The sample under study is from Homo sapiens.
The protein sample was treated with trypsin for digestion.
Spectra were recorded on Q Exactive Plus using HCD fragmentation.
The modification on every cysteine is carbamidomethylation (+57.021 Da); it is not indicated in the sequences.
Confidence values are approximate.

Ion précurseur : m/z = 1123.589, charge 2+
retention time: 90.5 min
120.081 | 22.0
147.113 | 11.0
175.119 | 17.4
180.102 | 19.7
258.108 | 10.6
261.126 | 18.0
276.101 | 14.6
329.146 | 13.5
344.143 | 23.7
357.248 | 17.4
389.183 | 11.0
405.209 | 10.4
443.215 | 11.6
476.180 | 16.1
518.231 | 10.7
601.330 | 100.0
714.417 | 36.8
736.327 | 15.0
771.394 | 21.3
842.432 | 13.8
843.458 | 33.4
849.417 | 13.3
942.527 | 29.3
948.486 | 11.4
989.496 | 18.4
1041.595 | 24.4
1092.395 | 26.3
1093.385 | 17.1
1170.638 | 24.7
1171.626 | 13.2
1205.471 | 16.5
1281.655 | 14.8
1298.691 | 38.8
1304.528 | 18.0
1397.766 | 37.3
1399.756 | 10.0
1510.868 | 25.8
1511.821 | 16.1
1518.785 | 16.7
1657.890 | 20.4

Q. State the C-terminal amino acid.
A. R, arginine.

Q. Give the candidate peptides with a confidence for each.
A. IM[Oxidation]QEAFLVQEVVELPVTER [99%]

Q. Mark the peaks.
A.
immonium F	120.081
y_1	175.119
QE internal	258.108
b_2	261.126
M[Oxidation]Q internal	276.101
QEA internal	329.146
b_3	389.183
y_3	405.209
M[Oxidation]QEA internal	476.180
b_4	518.231
y_5	601.330
y_6	714.417
b_6	736.327
y_7	843.458
b_7	849.417
y_8	942.527
b_8	948.486
y_9	1041.595
y_10	1170.638
y_11-NH3	1281.655
y_11	1298.691
y_12	1397.766